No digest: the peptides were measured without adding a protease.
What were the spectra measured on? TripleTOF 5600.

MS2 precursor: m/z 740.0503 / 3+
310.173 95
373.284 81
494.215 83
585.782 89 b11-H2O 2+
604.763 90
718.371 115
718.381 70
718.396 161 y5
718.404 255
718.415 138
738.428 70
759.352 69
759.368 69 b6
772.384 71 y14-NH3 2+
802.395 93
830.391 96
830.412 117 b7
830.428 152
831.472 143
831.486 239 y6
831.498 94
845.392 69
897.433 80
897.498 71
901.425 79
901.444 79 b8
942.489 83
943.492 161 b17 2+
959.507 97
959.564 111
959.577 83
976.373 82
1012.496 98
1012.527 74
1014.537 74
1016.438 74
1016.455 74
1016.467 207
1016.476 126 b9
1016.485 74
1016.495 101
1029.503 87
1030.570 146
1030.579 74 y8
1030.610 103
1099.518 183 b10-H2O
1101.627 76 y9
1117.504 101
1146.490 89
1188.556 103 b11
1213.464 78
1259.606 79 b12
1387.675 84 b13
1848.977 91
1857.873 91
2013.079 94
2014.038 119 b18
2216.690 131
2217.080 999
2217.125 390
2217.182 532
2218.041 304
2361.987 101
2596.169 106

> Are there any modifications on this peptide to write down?
Negative.

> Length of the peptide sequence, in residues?
Peptide length = 19 residues.

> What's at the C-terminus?
W (tryptophan).

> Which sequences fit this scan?
1. DLRSWTAADTAAQITQRKW | 0.99